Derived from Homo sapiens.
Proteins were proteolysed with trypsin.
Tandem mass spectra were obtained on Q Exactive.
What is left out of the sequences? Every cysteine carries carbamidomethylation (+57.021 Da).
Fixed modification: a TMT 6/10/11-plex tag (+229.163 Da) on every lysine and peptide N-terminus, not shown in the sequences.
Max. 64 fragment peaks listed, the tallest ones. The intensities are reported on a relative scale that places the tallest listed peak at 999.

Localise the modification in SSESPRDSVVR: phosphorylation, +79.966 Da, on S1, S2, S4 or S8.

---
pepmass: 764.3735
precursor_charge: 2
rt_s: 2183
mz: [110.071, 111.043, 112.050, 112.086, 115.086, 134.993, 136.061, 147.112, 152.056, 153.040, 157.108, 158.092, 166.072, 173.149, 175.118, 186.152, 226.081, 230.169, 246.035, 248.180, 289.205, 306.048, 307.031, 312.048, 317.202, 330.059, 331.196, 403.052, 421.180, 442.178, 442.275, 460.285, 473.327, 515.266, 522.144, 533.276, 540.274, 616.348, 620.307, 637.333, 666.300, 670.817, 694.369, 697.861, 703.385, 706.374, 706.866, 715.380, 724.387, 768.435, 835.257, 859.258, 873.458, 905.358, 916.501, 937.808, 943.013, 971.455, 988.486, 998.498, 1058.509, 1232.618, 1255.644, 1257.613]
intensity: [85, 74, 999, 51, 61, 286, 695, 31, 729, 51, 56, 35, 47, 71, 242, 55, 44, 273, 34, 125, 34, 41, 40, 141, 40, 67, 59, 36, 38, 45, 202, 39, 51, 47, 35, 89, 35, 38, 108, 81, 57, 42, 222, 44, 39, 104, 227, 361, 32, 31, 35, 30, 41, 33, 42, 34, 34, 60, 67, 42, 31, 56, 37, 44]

It is S8, and not S4, that fits b4 at 620.307, b6 at 873.458 and b7 at 988.486. Looking at b3 at 533.276, b4 at 620.307 and b7 at 988.486, the match is with S8, not with S2. S8, not S1, is consistent with b3 at 533.276, b4 at 620.307 and b7 at 988.486. The modification lies on S8, hence SSESPRDS[Phospho]VVR.

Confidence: firm, 99%
Peak assignments: {"112.086": "imm R-NH3", "157.108": "y1-H2O", "158.092": "y1-NH3", "175.118": "y1", "230.169": "tag ion", "289.205": "a1", "317.202": "b1", "442.275": "y4-H3PO4", "515.266": "b3-H2O", "533.276": "b3", "620.307": "b4", "715.380": "precursor-H3PO4^2+", "873.458": "b6", "971.455": "b7-NH3", "988.486": "b7", "1255.644": "b10-H3PO4"}